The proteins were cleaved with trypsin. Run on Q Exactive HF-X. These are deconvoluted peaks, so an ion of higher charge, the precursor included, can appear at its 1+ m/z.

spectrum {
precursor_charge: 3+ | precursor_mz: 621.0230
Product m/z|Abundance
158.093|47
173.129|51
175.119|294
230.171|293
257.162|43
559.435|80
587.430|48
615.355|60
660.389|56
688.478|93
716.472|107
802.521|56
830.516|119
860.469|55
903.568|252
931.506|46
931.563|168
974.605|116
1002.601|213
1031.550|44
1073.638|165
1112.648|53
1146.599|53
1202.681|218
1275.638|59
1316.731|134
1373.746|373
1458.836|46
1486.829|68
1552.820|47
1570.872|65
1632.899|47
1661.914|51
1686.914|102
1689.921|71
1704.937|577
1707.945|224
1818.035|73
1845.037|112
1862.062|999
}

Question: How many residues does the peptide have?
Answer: It contains 13 residues.

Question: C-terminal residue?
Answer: Arginine (R)

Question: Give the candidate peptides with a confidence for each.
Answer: [+229.1629]-K[+229.1629]ENTAAENGLTVR
Match confidence: 0.99

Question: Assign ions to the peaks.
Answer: 175.119 -> y1, 1031.550 -> y10, 587.430 -> b1, 716.472 -> b2, 830.516 -> b3, 931.563 -> b4, 1002.601 -> b5, 1073.638 -> b6, 1202.681 -> b7, 1316.731 -> b8, 1373.746 -> b9, 1486.829 -> b10, 158.093 -> y1-NH3, 257.162 -> y2-NH3, 559.435 -> a1, 688.478 -> a2, 802.521 -> a3, 903.568 -> a4, 974.605 -> a5, 1458.836 -> a10, 615.355 -> parent-NH3³⁺, 230.171 -> intact tag

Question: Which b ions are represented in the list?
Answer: b1, b2, b3, b4, b5, b6, b7, b8, b9 and b10.

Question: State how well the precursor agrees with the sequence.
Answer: Calc. m/z 621.0230, error +0.1 ppm.